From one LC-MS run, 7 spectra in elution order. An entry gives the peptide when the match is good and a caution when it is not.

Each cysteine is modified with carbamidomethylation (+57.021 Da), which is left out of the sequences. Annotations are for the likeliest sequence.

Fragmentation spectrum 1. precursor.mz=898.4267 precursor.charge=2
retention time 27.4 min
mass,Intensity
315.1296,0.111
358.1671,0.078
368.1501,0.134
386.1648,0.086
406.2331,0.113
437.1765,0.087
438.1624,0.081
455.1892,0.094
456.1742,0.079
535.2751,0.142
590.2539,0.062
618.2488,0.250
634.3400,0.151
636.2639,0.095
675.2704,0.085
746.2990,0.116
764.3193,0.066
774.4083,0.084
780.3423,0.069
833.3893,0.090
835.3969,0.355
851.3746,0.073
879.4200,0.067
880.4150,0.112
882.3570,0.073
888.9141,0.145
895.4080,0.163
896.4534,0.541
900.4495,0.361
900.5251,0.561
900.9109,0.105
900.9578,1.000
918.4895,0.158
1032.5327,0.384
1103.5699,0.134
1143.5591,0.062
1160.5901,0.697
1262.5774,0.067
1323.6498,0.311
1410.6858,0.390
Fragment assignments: [(315.1296, "b4"), (455.1892, "b6-H2O"), (618.2488, "b7-H2O"), (636.2639, "b7"), (780.3423, "y7"), (1143.5591, "y11-NH3"), (1160.5901, "y11"), (1323.6498, "y12")]
Best hit: EGGAGTYLGLPECLSGSK
Confidence: weak, 55%
Other contenders: another sequence or form (weak, 45%)
Measured neutral mass: 1794.839 Da

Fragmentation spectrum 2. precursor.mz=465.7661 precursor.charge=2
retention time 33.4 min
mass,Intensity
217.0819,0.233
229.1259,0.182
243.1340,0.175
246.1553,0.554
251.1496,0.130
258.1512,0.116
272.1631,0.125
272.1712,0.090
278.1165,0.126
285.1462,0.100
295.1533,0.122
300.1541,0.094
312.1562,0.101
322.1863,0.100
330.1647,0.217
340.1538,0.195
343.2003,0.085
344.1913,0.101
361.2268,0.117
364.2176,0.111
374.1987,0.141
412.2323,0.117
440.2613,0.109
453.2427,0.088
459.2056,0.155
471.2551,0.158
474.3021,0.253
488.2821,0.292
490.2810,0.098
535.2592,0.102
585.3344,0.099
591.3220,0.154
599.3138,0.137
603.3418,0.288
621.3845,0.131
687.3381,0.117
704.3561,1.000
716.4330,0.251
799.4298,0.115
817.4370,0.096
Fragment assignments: [(229.1259, "y2-NH3"), (246.1553, "y2"), (312.1562, "LSE-H2O internal"), (330.1647, "LSE internal"), (459.2056, "SELE internal"), (471.2551, "y4-NH3"), (488.2821, "y4"), (599.3138, "y5-H2O"), (687.3381, "y6-NH3"), (704.3561, "y6"), (799.4298, "y7-H2O"), (817.4370, "y7")]
Best hit: LLSELEAR
Confidence: moderate, 80%
Other contenders: another sequence or form (very weak, 20%)
Measured neutral mass: 929.518 Da

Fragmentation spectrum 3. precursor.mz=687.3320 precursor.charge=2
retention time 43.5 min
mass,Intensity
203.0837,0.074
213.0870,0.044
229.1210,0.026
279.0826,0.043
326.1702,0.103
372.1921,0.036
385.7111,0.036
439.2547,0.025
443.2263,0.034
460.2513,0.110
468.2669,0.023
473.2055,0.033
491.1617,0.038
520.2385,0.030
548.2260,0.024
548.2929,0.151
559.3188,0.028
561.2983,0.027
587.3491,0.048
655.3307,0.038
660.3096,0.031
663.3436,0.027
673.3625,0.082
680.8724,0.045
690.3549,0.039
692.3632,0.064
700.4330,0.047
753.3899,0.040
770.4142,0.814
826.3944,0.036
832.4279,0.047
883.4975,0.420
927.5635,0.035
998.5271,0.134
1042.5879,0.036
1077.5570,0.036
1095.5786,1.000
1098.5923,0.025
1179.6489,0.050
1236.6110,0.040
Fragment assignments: no assignments
Best hit: no peptide assigned
Measured neutral mass: 1372.649 Da

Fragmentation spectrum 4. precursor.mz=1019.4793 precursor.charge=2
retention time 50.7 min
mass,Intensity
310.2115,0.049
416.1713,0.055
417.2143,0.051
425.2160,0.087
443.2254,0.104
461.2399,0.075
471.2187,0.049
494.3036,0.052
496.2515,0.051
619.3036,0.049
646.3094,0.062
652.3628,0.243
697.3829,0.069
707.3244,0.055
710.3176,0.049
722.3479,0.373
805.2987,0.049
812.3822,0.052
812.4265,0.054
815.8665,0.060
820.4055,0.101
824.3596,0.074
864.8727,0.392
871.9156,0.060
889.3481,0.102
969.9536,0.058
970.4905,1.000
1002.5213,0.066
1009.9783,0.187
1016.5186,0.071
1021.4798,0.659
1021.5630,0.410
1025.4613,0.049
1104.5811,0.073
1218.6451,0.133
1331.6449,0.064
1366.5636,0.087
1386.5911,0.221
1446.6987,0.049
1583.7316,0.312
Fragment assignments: no assignments
Best hit: unknown
Measured neutral mass: 2036.944 Da

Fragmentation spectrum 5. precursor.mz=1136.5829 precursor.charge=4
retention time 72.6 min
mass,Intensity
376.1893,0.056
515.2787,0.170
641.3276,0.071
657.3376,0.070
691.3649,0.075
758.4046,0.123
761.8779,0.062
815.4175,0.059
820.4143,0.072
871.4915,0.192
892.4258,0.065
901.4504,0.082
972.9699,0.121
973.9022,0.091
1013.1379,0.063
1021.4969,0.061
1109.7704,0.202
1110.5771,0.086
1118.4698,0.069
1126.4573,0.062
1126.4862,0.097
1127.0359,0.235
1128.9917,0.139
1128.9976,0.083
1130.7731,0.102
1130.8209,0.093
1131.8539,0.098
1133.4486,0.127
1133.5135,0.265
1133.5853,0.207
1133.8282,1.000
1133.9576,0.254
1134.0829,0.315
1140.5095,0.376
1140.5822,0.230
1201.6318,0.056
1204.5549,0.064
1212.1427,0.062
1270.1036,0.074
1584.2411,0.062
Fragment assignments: no assignments
Best hit: unknown
Measured neutral mass: 4542.302 Da

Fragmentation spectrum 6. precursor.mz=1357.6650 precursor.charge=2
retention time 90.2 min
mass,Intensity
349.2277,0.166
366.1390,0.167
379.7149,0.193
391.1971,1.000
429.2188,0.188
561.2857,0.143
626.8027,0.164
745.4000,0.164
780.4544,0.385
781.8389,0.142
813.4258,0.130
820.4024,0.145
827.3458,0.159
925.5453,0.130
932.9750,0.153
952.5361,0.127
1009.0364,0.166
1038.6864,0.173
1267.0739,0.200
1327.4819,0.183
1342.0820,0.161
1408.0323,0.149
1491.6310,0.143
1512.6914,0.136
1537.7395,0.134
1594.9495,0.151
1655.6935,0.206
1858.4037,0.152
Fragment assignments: no assignments
Best hit: none found
Measured neutral mass: 2713.315 Da

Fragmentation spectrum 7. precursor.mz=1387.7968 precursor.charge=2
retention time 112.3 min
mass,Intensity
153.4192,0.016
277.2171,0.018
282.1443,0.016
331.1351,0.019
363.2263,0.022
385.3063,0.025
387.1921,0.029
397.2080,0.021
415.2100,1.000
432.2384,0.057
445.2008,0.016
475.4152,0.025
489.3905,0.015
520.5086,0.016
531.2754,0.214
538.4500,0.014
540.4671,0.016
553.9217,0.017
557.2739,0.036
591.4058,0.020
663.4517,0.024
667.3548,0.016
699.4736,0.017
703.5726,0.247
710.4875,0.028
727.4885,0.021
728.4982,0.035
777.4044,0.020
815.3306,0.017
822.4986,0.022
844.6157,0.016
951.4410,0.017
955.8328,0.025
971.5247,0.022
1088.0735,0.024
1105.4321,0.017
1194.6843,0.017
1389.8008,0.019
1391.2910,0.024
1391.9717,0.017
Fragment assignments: no assignments
Best hit: unknown
Measured neutral mass: 2773.579 Da

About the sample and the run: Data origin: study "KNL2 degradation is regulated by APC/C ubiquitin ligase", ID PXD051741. The sample was sourced from Arabidopsis thaliana. The digesting enzyme was trypsin. Data acquired on maXis.